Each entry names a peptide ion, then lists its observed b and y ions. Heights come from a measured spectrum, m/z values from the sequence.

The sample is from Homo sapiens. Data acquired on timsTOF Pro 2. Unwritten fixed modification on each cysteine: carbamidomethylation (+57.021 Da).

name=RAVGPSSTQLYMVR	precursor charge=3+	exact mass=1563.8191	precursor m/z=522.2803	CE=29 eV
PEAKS
274.187 | 48 "y2"
327.214 | 40 "b3"
384.235 | 51 "b4"
405.221 | 33 "y6^2"
405.228 | 36 "y3"
481.288 | 47 "b5"
568.291 | 81 "y4"
568.320 | 100 "b6"
655.352 | 8 "b7"
681.375 | 67 "y5"
756.400 | 8 "b8"
809.434 | 9 "y6"
884.458 | 29 "b9"
910.482 | 8 "y7"

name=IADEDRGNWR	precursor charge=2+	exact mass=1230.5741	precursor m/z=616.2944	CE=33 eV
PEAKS
361.198 | 89 "y2"
532.263 | 70 "y4"
700.326 | 43 "b6"
871.390 | 61 "b8"
932.433 | 100 "y7"
1057.470 | 50 "b9"

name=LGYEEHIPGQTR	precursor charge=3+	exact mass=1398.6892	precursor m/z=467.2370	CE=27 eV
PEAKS
334.176 | 28 "b3"
404.225 | 36 "y3"
404.725 | 32 "y7^2"
461.247 | 15 "y4"
558.299 | 100 "y5"
592.261 | 45 "b5"
643.810 | 35 "y11^2"
671.383 | 44 "y6"
729.320 | 20 "b6"
808.442 | 22 "y7"
937.485 | 28 "y8"

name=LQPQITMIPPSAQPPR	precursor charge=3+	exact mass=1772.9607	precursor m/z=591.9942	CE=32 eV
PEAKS
242.150 | 76 "b2"
272.172 | 35 "y2"
339.203 | 60 "b3"
369.224 | 71 "y3"
376.706 | 74 "y7^2"
425.233 | 53 "y8^2"
467.261 | 72 "b4"
568.320 | 29 "y5"
654.361 | 16 "y12^2"
655.352 | 90 "y6"
752.405 | 93 "y7"
812.433 | 97 "b7"
849.458 | 100 "y8"

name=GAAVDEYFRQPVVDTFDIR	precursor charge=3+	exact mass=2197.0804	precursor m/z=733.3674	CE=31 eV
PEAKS
200.103 | 17 "b3"
288.203 | 19 "y2"
299.171 | 18 "b4"
403.230 | 13 "y3"
414.198 | 14 "b5"
433.224 | 27 "y7^2"
505.241 | 22 "b9^2"
531.285 | 24 "y9^2"
543.241 | 25 "b6"
550.298 | 12 "y4"
569.270 | 20 "b10^2"
595.314 | 8 "y10^2"
617.796 | 17 "b11^2"
651.346 | 23 "y5"
667.330 | 27 "b12^2"
673.365 | 12 "y11^2"
706.304 | 13 "b7"
716.865 | 8 "b13^2"
746.899 | 41 "y12^2"
766.373 | 48 "y6"
828.431 | 22 "y13^2"
853.373 | 19 "b8"
865.441 | 35 "y7"
892.952 | 15 "y14^2"
950.465 | 100 "y15^2"
964.510 | 23 "y8"
1000.000 | 20 "y16^2"
1009.474 | 15 "b9"
1035.518 | 12 "y17^2"
1061.563 | 25 "y9"
1137.532 | 16 "b10"
1189.621 | 15 "y10"
1333.654 | 8 "b12"

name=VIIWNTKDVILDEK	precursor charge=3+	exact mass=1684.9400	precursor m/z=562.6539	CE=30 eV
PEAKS
276.155 | 41 "y2"
391.182 | 19 "y3"
504.266 | 58 "y4"
587.819 | 100 "y10^2"
617.350 | 21 "y5"
680.859 | 21 "y11^2"
716.419 | 54 "y6"
737.401 | 43 "y12^2"
793.943 | 41 "y13^2"
970.536 | 36 "b8"
1060.589 | 9 "y9"
1174.631 | 52 "y10"
1360.711 | 43 "y11"

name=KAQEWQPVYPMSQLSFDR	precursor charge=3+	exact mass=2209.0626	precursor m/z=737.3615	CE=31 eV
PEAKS
322.164 | 6 "b5^2"
386.193 | 28 "b6^2"
434.719 | 28 "b7^2"
437.214 | 8 "y3"
457.241 | 30 "b4"
484.253 | 13 "b8^2"
492.234 | 31 "y8^2"
524.246 | 45 "y4"
540.761 | 100 "y9^2"
565.785 | 34 "b9^2"
614.311 | 59 "b10^2"
622.292 | 69 "y10^2"
637.330 | 34 "y5"
643.320 | 13 "b5"
720.353 | 59 "y12^2"
723.348 | 18 "b12^2"
765.389 | 66 "y6"
771.378 | 37 "b6"
852.421 | 30 "y7"
967.500 | 69 "b8"
983.461 | 37 "y8"
1080.514 | 58 "y9"
1130.563 | 7 "b9"
1243.578 | 16 "y10"
1358.656 | 14 "b11"

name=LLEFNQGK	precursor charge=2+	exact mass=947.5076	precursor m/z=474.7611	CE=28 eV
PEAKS
227.175 | 41 "b2"
332.193 | 49 "y3"
356.218 | 55 "b3"
446.236 | 85 "y4"
503.286 | 8 "b4"
593.304 | 59 "y5"
722.347 | 100 "y6"
835.431 | 47 "y7"